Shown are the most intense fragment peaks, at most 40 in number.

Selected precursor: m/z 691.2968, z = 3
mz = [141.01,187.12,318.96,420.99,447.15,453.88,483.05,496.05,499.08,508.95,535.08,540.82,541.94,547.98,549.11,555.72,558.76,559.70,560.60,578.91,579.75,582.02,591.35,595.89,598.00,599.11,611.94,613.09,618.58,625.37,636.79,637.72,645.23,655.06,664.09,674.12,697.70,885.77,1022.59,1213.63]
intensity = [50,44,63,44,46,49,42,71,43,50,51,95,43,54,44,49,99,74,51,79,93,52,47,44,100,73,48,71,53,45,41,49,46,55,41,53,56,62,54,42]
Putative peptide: ADS[+79.9663]GDTSSIHSSANNTKGDK 0.25; ADSGDTS[+79.9663]SIHSSANNTKGDK 0.20; ADSGDTSS[+79.9663]IHSSANNTKGDK 0.15; ADSGDT[+79.9663]SSIHSSANNTKGDK 0.15
Positional isomers that this scan does not fully resolve.
Matched peaks for the first candidate:
m/z 318.96: y_3+
m/z 447.15: y_4+
m/z 579.75: y_11++
m/z 636.79: y_12++
m/z 453.88: y_13+++
m/z 187.12: b_2+
m/z 613.09: b_12++

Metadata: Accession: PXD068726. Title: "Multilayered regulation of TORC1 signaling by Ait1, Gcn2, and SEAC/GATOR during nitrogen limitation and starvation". The sample material stems from Saccharomyces cerevisiae. The digest was prepared with trypsin. Acquisition was done on Orbitrap Fusion Lumos. Fragment tolerance: 0.5 m/z.